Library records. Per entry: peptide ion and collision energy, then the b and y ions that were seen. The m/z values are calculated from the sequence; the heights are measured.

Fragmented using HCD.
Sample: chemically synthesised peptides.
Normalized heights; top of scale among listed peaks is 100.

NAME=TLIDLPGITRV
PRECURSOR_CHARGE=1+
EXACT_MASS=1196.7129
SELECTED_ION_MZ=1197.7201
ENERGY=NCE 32
215.139 [2] (b2)
375.235 [1] (y3)
443.250 [5] (b4)
556.334 [2] (b5)
642.393 [9] (y6)
710.408 [2] (b7)
755.477 [100] (y7)
823.492 [1] (b8)
870.504 [2] (y8)
1080.641 [3] (b10)
END

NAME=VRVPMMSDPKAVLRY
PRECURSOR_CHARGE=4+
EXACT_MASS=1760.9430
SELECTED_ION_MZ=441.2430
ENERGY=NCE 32
178.126 [2] (b3²⁺)
226.653 [8] (b4²⁺)
256.177 [17] (b2)
338.182 [2] (y2)
355.245 [73] (b3)
357.693 [1] (b6²⁺)
375.237 [10] (y6²⁺)
423.763 [100] (y7²⁺)
451.266 [7] (y3)
452.298 [2] (b4)
481.277 [3] (y8²⁺)
524.793 [15] (y9²⁺)
550.335 [11] (y4)
583.338 [46] (b5)
590.313 [39] (y10²⁺)
621.372 [49] (y5)
655.833 [5] (y11²⁺)
714.379 [4] (b6)
749.467 [12] (y6)
846.520 [11] (y7)
1048.579 [2] (y9)
END

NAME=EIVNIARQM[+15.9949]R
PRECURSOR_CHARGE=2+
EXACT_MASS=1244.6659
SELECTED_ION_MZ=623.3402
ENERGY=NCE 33
175.119 [83] (y1)
243.134 [100] (b2)
342.202 [33] (b3)
456.245 [33] (b4)
558.819 [33] (y9²⁺)
END

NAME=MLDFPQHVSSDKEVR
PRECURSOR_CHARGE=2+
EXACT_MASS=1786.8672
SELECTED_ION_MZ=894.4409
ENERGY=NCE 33
175.119 [23] (y1)
245.132 [27] (b2)
274.187 [51] (y2)
360.159 [100] (b3)
403.230 [7] (y3)
507.227 [9] (b4)
528.775 [31] (y9²⁺)
531.325 [56] (y4)
592.805 [6] (y10²⁺)
604.280 [3] (b5)
641.331 [97] (y11²⁺)
646.352 [6] (y5)
714.865 [67] (y12²⁺)
732.339 [4] (b6)
733.384 [13] (y6)
772.379 [14] (y13²⁺)
820.416 [86] (y7)
828.921 [7] (y14²⁺)
869.397 [14] (b7)
919.484 [56] (y8)
968.466 [13] (b8)
1055.498 [1] (b9)
1056.543 [53] (y9)
1184.602 [17] (y10)
1257.557 [6] (b11)
1281.655 [71] (y11)
1428.723 [4] (y12)
1514.694 [3] (b13)
1543.750 [6] (y13)
END

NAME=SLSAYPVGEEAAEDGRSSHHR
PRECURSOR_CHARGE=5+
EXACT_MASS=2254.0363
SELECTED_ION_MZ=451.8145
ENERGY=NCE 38
156.593 [3] (y2²⁺)
175.119 [86] (y1)
201.123 [26] (b2)
279.479 [3] (y7³⁺)
288.155 [12] (b3)
312.178 [19] (y2)
359.193 [11] (b4)
384.515 [4] (y10³⁺)
390.205 [3] (y6²⁺)
418.715 [100] (y7²⁺)
449.237 [9] (y3)
476.229 [45] (y8²⁺)
522.256 [10] (b5)
536.269 [11] (y4)
540.750 [37] (y9²⁺)
576.269 [59] (y10²⁺)
611.787 [53] (y11²⁺)
619.309 [7] (b6)
623.301 [23] (y5)
676.309 [41] (y12²⁺)
740.830 [4] (y13²⁺)
769.341 [28] (y14²⁺)
818.875 [9] (y15²⁺)
END

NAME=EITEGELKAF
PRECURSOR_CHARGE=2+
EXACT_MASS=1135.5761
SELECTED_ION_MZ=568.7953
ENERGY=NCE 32
166.086 [61] (y1)
237.123 [28] (y2)
243.134 [46] (b2)
344.182 [9] (b3)
365.218 [76] (y3)
397.208 [2] (y7²⁺)
447.732 [8] (y8²⁺)
478.302 [43] (y4)
530.246 [26] (b5)
607.345 [8] (y5)
659.288 [5] (b6)
664.366 [100] (y6)
793.409 [36] (y7)
894.457 [86] (y8)
971.504 [6] (b9)
END

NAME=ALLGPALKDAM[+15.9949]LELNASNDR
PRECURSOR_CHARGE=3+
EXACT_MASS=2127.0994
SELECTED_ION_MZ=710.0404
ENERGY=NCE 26
175.119 [10] (y1)
185.128 [47] (b2)
290.146 [2] (y2)
298.213 [17] (b3)
338.654 [2] (y6²⁺)
355.234 [17] (b4)
395.196 [6] (y7²⁺)
404.189 [3] (y3)
452.287 [2] (b5)
459.717 [1] (y8²⁺)
491.221 [25] (y4)
516.259 [5] (y9²⁺)
549.305 [10] (b11²⁺)
562.258 [27] (y5)
589.777 [2] (y10²⁺)
605.847 [8] (b12²⁺)
636.408 [5] (b7)
670.368 [19] (b13²⁺)
676.301 [60] (y6)
746.857 [8] (y13²⁺)
789.385 [48] (y7)
803.399 [7] (y14²⁺)
819.450 [11] (b16²⁺)
838.917 [2] (y15²⁺)
887.444 [78] (y16²⁺)
915.954 [100] (y17²⁺)
918.428 [21] (y8)
972.496 [56] (y18²⁺)
1031.512 [13] (y9)
1097.602 [7] (b11)
1210.686 [2] (b12)
1339.729 [2] (b13)
END

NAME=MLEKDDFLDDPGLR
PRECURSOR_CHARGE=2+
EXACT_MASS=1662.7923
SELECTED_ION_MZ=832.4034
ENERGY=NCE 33
175.119 [5] (y1)
245.132 [9] (b2)
374.174 [4] (b3)
442.277 [100] (y4)
557.304 [5] (y5)
617.296 [4] (b5)
645.820 [4] (y11²⁺)
672.331 [3] (y6)
710.341 [2] (y12²⁺)
732.323 [3] (b6)
785.415 [4] (y7)
879.392 [2] (b7)
932.484 [5] (y8)
1047.510 [4] (y9)
1107.503 [1] (b9)
1162.537 [9] (y10)
1222.530 [4] (b10)
1290.632 [2] (y11)
1419.675 [2] (y12)
END

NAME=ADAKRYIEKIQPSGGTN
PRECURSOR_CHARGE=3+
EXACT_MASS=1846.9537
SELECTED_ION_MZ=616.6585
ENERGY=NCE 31
133.061 [100] (y1)
187.071 [4] (b2)
234.108 [16] (y2)
291.130 [2] (y3)
348.151 [2] (y4)
409.730 [2] (b7²⁺)
435.183 [1] (y5)
474.251 [2] (b8²⁺)
532.236 [15] (y6)
538.298 [8] (b9²⁺)
542.305 [2] (b5)
572.304 [1] (y11²⁺)
594.840 [14] (b10²⁺)
658.870 [34] (b11²⁺)
705.368 [2] (b6)
707.396 [5] (b12²⁺)
750.912 [12] (b13²⁺)
779.423 [13] (b14²⁺)
795.934 [2] (y14²⁺)
807.934 [28] (b15²⁺)
818.452 [6] (b7)
831.452 [3] (y15²⁺)
858.457 [42] (b16²⁺)
947.495 [8] (b8)
1075.589 [3] (b9)
1188.674 [3] (b10)
1316.732 [5] (b11)
END

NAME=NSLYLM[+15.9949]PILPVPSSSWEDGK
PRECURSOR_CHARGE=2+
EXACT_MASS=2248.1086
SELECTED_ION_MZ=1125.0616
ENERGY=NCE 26
204.134 [2] (y2)
315.166 [19] (b3)
319.161 [2] (y3)
478.230 [23] (b4)
591.314 [19] (b5)
634.283 [3] (y5)
721.315 [33] (y6)
738.349 [50] (b6)
756.391 [7] (y14²⁺)
808.347 [2] (y7)
829.908 [15] (y15²⁺)
886.450 [3] (y16²⁺)
948.486 [15] (b8)
967.982 [8] (y17²⁺)
992.432 [75] (y9)
1061.570 [26] (b9)
1188.553 [100] (y11)
1257.691 [14] (b11)
1301.637 [30] (y12)
1511.774 [91] (y14)
1658.809 [9] (y15)
1771.894 [3] (y16)
END